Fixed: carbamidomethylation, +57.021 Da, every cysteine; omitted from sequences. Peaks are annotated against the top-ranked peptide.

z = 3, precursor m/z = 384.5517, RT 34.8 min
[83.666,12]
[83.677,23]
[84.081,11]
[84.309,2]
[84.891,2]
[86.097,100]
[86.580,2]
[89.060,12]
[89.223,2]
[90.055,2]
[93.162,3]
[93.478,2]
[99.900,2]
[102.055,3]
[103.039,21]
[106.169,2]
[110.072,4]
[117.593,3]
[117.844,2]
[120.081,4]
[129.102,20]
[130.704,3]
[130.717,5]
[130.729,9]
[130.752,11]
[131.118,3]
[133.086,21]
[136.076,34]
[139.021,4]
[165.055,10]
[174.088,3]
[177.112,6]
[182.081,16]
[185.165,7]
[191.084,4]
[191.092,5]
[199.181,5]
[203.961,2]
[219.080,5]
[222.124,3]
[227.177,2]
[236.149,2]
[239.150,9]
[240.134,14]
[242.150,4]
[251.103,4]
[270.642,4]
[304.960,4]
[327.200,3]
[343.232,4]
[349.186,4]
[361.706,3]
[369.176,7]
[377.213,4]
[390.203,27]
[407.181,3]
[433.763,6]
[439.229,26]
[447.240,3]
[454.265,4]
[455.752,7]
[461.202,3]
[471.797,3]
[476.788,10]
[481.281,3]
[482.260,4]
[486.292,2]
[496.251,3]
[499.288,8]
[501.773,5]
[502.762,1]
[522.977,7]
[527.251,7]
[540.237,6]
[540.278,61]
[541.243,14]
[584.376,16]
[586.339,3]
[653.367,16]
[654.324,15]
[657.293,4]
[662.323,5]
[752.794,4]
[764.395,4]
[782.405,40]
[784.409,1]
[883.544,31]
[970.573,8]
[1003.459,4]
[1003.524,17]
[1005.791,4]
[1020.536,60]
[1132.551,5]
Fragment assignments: y1 +Y 182.081 | y3 +TR 439.229 | y4 +T 540.278 | y4++ 270.642 | y5 +I 653.367 | y6 +E 782.405 | y7++ +K 455.752 | b2 +LQ 242.150 | b4 +KE 499.288 | b8 970.573 | y6-H2O 764.395 | y7-NH3++ 447.240 | b3-NH3++ 177.112 | b4-H2O 481.281 | b4-NH3 482.260 | b8-H2O++ 476.788 | immonium K-NH3 84.081 | immonium L/I 86.097 | immonium E 102.055 | immonium Y 136.076
Ranked matches: {"LQKEITTRY": 0.99}
Mods: none
Chemical formula: C51H86N14O16
Calculated monoisotopic mass: 1150.6346 Da
Mass error: -1.2 ppm
Backbone bonds with an ion: 6 of 8
From protein: Epithelial cell adhesion molecule (EPCAM, P16422)
Location: 166-174
Species: Homo sapiens

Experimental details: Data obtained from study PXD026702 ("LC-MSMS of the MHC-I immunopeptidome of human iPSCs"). The sample was prepared from Homo sapiens. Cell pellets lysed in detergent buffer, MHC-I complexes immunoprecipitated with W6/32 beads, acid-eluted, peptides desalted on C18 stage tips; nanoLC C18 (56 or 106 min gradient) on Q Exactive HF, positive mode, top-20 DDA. Sample preparation did not include digestion with a protease. MS instrument: Q Exactive HF.